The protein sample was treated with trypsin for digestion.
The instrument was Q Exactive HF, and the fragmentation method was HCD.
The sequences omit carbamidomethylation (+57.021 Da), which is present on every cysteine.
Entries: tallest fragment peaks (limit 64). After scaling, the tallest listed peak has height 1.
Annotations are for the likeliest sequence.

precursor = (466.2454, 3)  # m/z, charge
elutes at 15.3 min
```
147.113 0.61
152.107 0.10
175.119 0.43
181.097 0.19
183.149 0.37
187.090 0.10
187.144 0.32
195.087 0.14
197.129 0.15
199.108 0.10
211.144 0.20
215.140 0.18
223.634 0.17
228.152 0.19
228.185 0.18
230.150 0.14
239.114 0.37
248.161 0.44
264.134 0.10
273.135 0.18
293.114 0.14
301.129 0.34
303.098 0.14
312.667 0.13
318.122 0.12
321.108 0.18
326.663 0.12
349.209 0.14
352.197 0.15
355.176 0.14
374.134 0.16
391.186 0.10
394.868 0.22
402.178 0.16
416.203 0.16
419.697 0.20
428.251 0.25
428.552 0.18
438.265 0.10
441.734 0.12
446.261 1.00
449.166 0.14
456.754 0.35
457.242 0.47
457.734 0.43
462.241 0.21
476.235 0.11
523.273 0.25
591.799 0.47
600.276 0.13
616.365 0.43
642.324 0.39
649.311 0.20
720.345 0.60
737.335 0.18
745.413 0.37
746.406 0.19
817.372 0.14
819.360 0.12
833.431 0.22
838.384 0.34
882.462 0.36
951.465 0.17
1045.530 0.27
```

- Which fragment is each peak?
  y1+: 147.113
y2+: 248.161
y3+: 349.209
y4+: 446.261
y4++: 223.634
y6+: 616.365
y7+: 745.413
y8+: 882.462
y8++: 441.734
y9+: 1045.530
y9++: 523.273
y10++: 591.799
y10+++: 394.868
y11++: 642.324
y11+++: 428.552
b2+: 215.140
b3+: 352.197
b5++: 326.663
b6++: 391.186
b7+: 838.384
b7++: 419.697
b8+: 951.465
b8++: 476.235
y2-H2O+: 230.150
y4-H2O+: 428.251
b2-H2O+: 197.129
a2+: 187.144
internal PT-H2O: 181.097
internal LP-CO: 183.149
internal PT: 199.108
internal LP: 211.144
internal TH: 239.114
internal HY-CO: 273.135
internal HY: 301.129
internal THY: 402.178

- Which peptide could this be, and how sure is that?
  LTHYHEGLPTTK (prob. 99%)